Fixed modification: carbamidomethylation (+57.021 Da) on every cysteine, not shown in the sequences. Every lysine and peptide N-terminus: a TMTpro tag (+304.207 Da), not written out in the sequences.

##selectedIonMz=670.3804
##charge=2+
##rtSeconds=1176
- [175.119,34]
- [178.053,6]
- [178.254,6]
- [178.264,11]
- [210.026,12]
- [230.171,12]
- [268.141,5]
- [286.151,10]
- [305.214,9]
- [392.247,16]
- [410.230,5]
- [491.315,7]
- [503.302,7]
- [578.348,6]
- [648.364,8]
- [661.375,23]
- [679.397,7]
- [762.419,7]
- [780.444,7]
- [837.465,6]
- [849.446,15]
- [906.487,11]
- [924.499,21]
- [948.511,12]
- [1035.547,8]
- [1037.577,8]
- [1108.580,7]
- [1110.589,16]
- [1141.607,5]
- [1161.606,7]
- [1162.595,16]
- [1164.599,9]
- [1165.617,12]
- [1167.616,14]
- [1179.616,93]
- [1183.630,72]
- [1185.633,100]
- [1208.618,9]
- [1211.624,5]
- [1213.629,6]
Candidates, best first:
- SVSTTGSLQR, probability 99%
Modified residues: only the fixed ones
Precursor mass error: +2.6 ppm
Intensity explained: 27%
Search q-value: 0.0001
Protein: CLIP-associating protein 1 (Clasp1, Q80TV8)
Protein positions: 588-597
Protein's organism: Mus musculus
Observed mass: 1338.746 Da
Residues the ladder does not order: none
Annotated peaks:
  175.119 y1+
  762.419 y7+
  849.446 y8+
  948.511 y9+
  392.247 b1+
  491.315 b2+
  578.348 b3+
  679.397 b4+
  780.444 b5+
  837.465 b6+
  924.499 b7+
  1037.577 b8+
  286.151 y2-NH3+
  906.487 b7-H2O+
  305.214 cleaved tag

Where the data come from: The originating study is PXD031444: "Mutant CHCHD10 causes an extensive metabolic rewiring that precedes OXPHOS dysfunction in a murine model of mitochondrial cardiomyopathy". Sample from Mus musculus. Sample details: material: heart. Digest: trypsin. Instrument = Orbitrap Fusion Lumos; fragmentation = HCD.